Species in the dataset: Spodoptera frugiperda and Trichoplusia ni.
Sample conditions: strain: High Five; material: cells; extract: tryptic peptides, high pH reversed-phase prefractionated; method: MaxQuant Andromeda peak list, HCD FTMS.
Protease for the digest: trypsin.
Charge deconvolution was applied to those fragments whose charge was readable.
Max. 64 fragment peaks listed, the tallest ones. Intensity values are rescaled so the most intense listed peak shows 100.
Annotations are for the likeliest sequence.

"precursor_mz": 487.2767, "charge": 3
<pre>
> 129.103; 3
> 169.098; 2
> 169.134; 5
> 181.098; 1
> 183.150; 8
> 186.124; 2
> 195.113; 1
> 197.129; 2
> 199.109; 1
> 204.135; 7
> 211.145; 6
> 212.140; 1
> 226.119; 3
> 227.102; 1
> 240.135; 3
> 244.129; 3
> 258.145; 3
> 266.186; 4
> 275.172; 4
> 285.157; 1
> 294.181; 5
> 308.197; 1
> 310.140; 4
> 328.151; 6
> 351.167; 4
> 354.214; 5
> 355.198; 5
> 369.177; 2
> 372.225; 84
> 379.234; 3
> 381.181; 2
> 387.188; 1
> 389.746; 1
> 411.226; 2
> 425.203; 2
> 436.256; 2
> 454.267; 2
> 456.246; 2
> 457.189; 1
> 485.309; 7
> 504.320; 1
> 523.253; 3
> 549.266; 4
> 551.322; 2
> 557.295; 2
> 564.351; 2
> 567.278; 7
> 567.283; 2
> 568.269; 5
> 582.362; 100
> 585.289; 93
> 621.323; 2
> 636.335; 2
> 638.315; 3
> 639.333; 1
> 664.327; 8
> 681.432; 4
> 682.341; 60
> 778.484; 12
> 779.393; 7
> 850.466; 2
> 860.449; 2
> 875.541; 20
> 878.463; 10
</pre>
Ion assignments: 129.103 [y1-H2O] | 169.098 [b3-H2O++] | 169.134 [internal PV-CO] | 181.098 [internal PT-H2O] | 183.150 [internal PL-CO] | 186.124 [y2-H2O] | 195.113 [internal PP] | 197.129 [internal PV] | 199.109 [internal PT] | 204.135 [y2] | 211.145 [internal PL] | 226.119 [internal PAG] | 227.102 [internal EP] | 240.135 [b2-H2O] | 258.145 [b2] | 275.172 [y3] | 294.181 [internal PPV] | 308.197 [internal PLP] | 310.140 [internal EPT-H2O] | 328.151 [internal EPT] | 354.214 [y4-H2O] | 355.198 [b3] | 372.225 [y4] | 379.234 [internal PLPA] | 389.746 [y8++] | 425.203 [internal PTEP] | 436.256 [internal PLPAG] | 456.246 [b4] | 485.309 [y5] | 504.320 [internal PPVPL] | 557.295 [a5] | 567.278 [b5-H2O] | 582.362 [y6] | 585.289 [b5] | 621.323 [internal PTEPPV] | 664.327 [b6-H2O] | 681.432 [y7] | 682.341 [b6] | 778.484 [y8] | 779.393 [b7] | 850.466 [a8] | 860.449 [b8-H2O] | 875.541 [y9] | 878.463 [b8]
Best candidate: KEPTEPPVPLPAGK
Confidence in the match: almost certain, 99%
Competing matches: -
Modifications: none | Elemental formula: C67H110N16O20 | Explained intensity: 92% | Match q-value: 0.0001